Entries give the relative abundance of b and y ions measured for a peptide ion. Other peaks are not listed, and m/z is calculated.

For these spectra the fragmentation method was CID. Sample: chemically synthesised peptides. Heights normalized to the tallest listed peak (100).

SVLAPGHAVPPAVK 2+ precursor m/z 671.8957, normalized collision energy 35
246.1812	3	y_2
300.1918	19	b_3
317.2183	3	y_3
331.6847	1	b_7++
341.2183	3	y_7++
367.2032	3	b_8++
371.2289	10	b_4
409.7478	12	y_8++
414.2711	6	y_4
416.7374	2	b_9++
438.2585	8	y_9++
465.2638	3	b_10++
468.2816	3	b_5
486.7849	86	y_10++
511.3239	74	y_5
513.7902	5	b_11++
522.3035	23	y_11++
525.3031	7	b_6
549.3087	9	b_12++
578.8455	30	y_12++
598.8430	14	b_13++
610.3923	17	y_6
628.3797	17	y_13++
662.3621	100	b_7
681.4294	13	y_7
733.3992	12	b_8
818.4883	10	y_8
832.4676	70	b_9
875.5098	6	y_9
929.5203	5	b_10
972.5625	89	y_10
1026.5731	3	b_11
1043.5996	11	y_11
1097.6102	6	b_12
1156.6837	5	y_12
1196.6786	15	b_13

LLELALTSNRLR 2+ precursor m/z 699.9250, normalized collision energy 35
227.1754	24	b_2
288.2030	12	y_2
356.2180	41	b_3
373.7170	4	y_6++
430.2591	8	y_7++
444.3041	5	y_3
465.7776	9	y_8++
469.3021	13	b_4
522.3196	100	y_9++
540.3392	23	b_5
556.3271	5	b_10++
558.3470	7	y_4
586.8409	39	y_10++
612.8691	2	b_11++
643.3830	30	y_11++
645.3791	19	y_5
653.4232	10	b_6
746.4268	30	y_6
754.4709	3	b_7
841.5029	7	b_8
859.5108	24	y_7
930.5479	23	y_8
1043.6320	7	y_9
1111.6470	33	b_10
1172.6746	6	y_10
1224.7311	38	b_11

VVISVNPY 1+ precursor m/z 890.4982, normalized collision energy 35
279.1339	7	y_2
312.2282	4	b_3
393.1768	24	y_3
399.2602	5	b_4
492.2453	5	y_4
498.3286	12	b_5
579.2773	10	y_5
612.3715	100	b_6
692.3614	28	y_6
709.4243	8	b_7
791.4298	4	y_7

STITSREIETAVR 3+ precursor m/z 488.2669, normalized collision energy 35
175.1190	1	y_1
189.0870	10	b_2
274.1874	4	y_2
288.1610	1	y_5++
302.1711	2	b_3
323.6796	1	b_6++
345.2245	6	y_3
388.2009	4	b_7++
403.2187	4	b_4
444.7429	16	b_8++
446.2722	15	y_4
509.2642	8	b_9++
530.7909	14	y_9++
559.7880	3	b_10++
575.3148	22	y_5
581.3148	100	y_10++
595.3066	3	b_11++
637.8568	69	y_11++
688.3988	3	y_6
775.3945	5	b_7
817.4414	1	y_7
888.4785	2	b_8

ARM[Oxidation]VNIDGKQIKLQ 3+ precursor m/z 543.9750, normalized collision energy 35
260.1605	9	y_2
294.6497	2	b_5++
315.2027	2	y_5++
379.2502	4	y_6++
388.2554	9	y_3
407.7609	100	y_7++
465.2744	5	y_8++
474.2493	7	b_4
501.3395	24	y_4
521.8164	4	y_9++
565.2928	7	b_10++
588.2922	13	b_5
621.8348	13	b_11++
629.3981	29	y_5
685.8823	13	b_12++
701.3763	20	b_6
742.4243	25	b_13++
814.5145	5	y_7
816.4033	56	b_7
873.4247	9	b_8
929.5414	4	y_8
1001.5197	5	b_9

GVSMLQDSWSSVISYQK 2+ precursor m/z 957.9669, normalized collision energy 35
275.1714	2	y_2
375.1697	1	b_4
438.2347	19	y_3
488.2537	11	b_5
525.2667	100	y_4
616.3123	12	b_6
638.3508	60	y_5
714.3437	6	y_12++
731.3392	13	b_7
737.4192	16	y_6
770.8857	7	y_13++
818.3713	15	b_8
824.4512	44	y_7
836.4060	5	y_14++
879.9220	23	y_15++
911.4833	72	y_8
929.4562	3	y_16++
1004.4506	17	b_9
1091.4827	16	b_10
1097.5626	36	y_9
1178.5146	5	b_11
1184.5946	37	y_10
1277.5830	19	b_12
1299.6216	60	y_11
1390.6671	47	b_13
1427.6802	41	y_12
1477.6991	14	b_14
1540.7642	12	y_13
1640.7625	5	b_15
1768.8210	8	b_16

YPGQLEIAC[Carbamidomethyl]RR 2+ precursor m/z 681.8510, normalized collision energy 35
261.1234	3	b_2
318.1448	1	b_3
331.2201	1	y_2
338.1896	3	y_5++
446.2034	5	b_4
459.2529	2	y_7++
491.2507	2	y_3
523.2822	8	y_8++
551.7929	100	y_9++
559.2875	4	b_5
562.2878	3	y_4
594.7952	3	b_10++
600.3193	21	y_10++
675.3719	9	y_5
688.3301	4	b_6
801.4141	3	b_7
804.4145	2	y_6
872.4512	3	b_8
917.4985	3	y_7
1045.5571	1	y_8
1102.5786	2	y_9
1188.5830	22	b_10

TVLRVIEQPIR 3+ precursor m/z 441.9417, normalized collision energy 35
201.1234	9	b_2
341.7342	2	b_6++
385.2558	7	y_3
406.2554	3	b_7++
470.3085	4	b_4
505.8089	3	y_8++
513.3143	3	y_4
562.3510	100	y_9++
569.3770	1	b_5
611.8851	2	y_10++
642.3569	4	y_5
682.4610	1	b_6

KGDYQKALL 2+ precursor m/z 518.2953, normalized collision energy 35
186.1237	1	b_2
245.1860	11	y_2
296.6399	1	b_5++
301.1506	9	b_3
360.6874	2	b_6++
396.2060	9	b_7++
425.7371	1	y_7++
444.3181	27	y_4
452.7480	100	b_8++
454.2478	4	y_8++
464.2140	6	b_4
572.3766	2	y_5
592.2725	12	b_5
720.3675	28	b_6
735.4399	9	y_6
791.4046	19	b_7
850.4669	3	y_7
904.4887	5	b_8
907.4883	23	y_8

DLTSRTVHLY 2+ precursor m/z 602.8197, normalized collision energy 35
229.1183	1	b_2
295.1652	8	y_2
432.2242	10	y_3
438.2403	1	y_7++
455.7407	100	b_8++
488.7642	5	y_8++
512.2827	78	b_9++
531.2925	1	y_4
545.3062	16	y_9++
573.2991	2	b_5
674.3468	3	b_6
773.4152	34	b_7
875.4734	3	y_7
910.4741	31	b_8
976.5211	5	y_8

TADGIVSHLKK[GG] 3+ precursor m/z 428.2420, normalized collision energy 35
173.0921	10	b_2
261.1557	2	y_1
288.1190	3	b_3
363.7165	1	y_5++
389.2507	1	y_2
413.2507	6	y_6++
469.7927	2	y_7++
498.3035	17	y_8++
555.8170	100	y_9++
591.3355	15	y_10++